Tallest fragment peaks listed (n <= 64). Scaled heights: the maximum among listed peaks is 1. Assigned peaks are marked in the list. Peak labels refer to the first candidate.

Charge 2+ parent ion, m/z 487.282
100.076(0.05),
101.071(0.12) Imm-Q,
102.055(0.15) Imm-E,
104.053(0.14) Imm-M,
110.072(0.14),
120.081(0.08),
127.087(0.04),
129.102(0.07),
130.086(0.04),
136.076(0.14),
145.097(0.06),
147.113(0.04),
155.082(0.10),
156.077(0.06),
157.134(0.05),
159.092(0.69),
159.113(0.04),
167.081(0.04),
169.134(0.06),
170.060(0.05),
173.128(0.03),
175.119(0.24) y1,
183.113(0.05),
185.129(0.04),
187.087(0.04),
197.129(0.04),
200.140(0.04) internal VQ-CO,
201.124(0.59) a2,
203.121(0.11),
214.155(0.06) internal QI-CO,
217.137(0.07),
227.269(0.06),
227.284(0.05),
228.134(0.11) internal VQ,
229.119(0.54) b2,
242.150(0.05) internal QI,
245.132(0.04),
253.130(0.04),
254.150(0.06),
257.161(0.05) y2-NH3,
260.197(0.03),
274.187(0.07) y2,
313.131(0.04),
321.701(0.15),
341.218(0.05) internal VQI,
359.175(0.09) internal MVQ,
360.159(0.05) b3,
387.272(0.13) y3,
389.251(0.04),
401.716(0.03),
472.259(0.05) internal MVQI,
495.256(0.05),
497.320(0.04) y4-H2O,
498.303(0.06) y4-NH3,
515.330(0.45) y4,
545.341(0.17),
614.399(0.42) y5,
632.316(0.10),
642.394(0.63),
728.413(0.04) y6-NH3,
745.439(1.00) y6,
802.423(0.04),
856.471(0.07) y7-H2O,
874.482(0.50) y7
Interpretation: VEMVQIVR
ID confidence: very strong, 99%
Next best: none found
Modified residues: none
Monoisotopic mass: 972.5426 Da
Intensity explained: 58%
Bond coverage: 7 of 7
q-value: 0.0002
Neutral mass: 972.549 Da

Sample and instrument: Protease for the digest: trypsin. Fragmentation = HCD.